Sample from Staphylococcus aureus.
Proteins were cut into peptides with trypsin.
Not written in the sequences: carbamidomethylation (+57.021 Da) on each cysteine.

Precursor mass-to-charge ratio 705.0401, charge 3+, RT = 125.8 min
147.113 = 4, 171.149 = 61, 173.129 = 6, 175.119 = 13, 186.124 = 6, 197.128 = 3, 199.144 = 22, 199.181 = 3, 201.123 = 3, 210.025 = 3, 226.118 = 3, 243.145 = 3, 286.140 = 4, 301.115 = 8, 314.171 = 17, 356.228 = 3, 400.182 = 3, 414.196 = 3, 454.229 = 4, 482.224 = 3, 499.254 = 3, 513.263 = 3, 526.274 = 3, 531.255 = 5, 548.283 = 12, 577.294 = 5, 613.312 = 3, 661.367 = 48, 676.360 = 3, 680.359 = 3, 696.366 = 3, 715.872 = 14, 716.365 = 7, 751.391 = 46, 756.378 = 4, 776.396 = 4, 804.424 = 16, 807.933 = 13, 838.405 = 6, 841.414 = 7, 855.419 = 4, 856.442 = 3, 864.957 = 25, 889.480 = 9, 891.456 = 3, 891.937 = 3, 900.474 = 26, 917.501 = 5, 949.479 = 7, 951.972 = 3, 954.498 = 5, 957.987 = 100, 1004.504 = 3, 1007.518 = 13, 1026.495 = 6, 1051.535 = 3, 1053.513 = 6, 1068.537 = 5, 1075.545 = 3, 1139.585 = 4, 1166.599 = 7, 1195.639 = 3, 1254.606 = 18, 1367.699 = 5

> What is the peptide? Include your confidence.
VVDANIAAQRADIDLPFER
Confidence: confident, 99%
Could also be: n/a

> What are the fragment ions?
- 957.987: y17(2+)
- 171.149: a2
- 661.367: y5
- 751.391: y13(2+)
- 900.474: y16(2+)
- 864.957: y15(2+)
- 199.144: b2
- 314.171: b3
- 715.872: y12(2+)
- 175.119: y1
- 807.933: y14(2+)
- 1007.518: y18(2+)
- 548.283: y4
- 889.480: y7
- 301.115: int DAN
- 949.479: y17-NH3(2+)
- 531.255: y4-NH3
- 776.396: y6
- 286.140: int VDA
- 400.182: int VDAN
- 1075.545: y9
- 414.196: int DANI
- 482.224: b5-NH3
- 680.359: y11(2+)
- 226.118: y3(2+)
- 1004.504: y8
- 856.442: y15-NH3(2+)
- 499.254: b5
Another precursor seems to contribute: ILDNNEGVLTELGAVNASTGK [z=3] - y1 147.113, y6 577.294, y7 676.360, y9 804.424, b8 855.419, y10 917.501